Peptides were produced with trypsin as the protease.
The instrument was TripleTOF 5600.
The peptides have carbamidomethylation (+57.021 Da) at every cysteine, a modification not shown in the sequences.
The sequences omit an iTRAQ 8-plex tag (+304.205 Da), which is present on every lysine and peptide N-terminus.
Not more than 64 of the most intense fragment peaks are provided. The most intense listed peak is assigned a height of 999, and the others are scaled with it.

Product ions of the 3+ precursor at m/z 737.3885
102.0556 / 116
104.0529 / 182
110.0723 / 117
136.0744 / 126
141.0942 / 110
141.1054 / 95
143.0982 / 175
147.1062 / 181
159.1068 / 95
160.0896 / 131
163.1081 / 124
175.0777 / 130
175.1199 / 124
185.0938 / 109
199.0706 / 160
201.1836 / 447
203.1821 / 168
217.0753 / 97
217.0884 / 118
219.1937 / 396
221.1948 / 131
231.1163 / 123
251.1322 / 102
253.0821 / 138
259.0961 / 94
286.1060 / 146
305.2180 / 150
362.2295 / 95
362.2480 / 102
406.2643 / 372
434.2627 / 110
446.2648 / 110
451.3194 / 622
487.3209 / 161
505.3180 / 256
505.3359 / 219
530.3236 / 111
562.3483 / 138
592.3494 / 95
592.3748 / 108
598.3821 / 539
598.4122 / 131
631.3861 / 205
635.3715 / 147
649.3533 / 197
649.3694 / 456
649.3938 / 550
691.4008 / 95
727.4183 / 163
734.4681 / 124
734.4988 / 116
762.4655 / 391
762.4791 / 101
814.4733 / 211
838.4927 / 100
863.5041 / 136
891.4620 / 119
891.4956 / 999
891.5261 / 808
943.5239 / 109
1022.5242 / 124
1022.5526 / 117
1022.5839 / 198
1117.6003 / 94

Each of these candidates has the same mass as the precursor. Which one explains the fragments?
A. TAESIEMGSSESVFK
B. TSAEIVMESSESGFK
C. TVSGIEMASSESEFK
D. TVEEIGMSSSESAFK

Option C. Tally of matched b and y ions: 3 for A, 3 for B, 11 for C and 4 for D.

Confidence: 0.99
Fragment ions: Imm-E = 102.0556, Imm-M = 104.0529, b1 = 406.2643, y1 = 451.3194, b2-H2O = 487.3209, b2 = 505.3359, b3 = 592.3494, y2 = 598.3821, b4 = 649.3938, y3 = 727.4183, a5 = 734.4681, b5 = 762.4655, y4 = 814.4733, b6 = 891.4956, b7 = 1022.5526